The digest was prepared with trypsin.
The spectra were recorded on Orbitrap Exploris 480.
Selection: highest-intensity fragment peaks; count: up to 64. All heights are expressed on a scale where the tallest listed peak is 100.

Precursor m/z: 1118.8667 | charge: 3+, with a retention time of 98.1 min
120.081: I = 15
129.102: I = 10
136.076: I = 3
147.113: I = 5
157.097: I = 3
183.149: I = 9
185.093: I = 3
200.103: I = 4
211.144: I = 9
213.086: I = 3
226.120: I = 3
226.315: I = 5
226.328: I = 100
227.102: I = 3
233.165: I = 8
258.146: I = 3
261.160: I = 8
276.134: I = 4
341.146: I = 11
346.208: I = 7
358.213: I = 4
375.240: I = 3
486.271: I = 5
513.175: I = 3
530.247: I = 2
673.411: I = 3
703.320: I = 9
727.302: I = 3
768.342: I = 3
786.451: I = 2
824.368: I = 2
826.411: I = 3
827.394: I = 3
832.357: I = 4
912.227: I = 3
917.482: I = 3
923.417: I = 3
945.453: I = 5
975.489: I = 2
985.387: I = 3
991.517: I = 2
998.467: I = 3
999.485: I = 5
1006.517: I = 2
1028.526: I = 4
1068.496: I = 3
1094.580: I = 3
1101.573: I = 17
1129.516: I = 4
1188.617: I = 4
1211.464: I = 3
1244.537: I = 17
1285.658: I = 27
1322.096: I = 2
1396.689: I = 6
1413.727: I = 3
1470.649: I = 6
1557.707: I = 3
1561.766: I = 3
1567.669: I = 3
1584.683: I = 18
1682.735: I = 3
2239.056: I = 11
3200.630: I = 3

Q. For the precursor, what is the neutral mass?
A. Neutral mass = 3 × (m/z − 1.00728) = 3353.578 Da.

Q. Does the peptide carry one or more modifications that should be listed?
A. No modifications to list.

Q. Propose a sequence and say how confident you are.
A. FILDGWHEMDPENPLFQPSPSMNNLVAQK - 99%

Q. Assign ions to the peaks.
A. 1285.658 is y12; 1584.683 is b13; 1244.537 is b10; 1101.573 is y10; 120.081 is imm(F); 341.146 is int. PEN; 129.102 is y1-H2O; 261.160 is b2; 233.165 is a2; 346.208 is y3; 1396.689 is y13-NH3; 1470.649 is b12; 147.113 is y1; 486.271 is int. PLFQ; 1188.617 is y11; 358.213 is int. PLF; 832.357 is b14-H2O++; 1129.516 is b9; 258.146 is y2-NH3; 1413.727 is y13; 513.175 is int. HEMD; 1567.669 is b13-NH3; 917.482 is y8; 998.467 is b8; 786.451 is y7

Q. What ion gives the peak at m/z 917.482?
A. It is y8 at m/z 917.482: the last 8 residues (MNNLVAQK), charge 1+.

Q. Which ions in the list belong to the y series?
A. y1, y3, y7, y8, y10, y11, y12 and y13.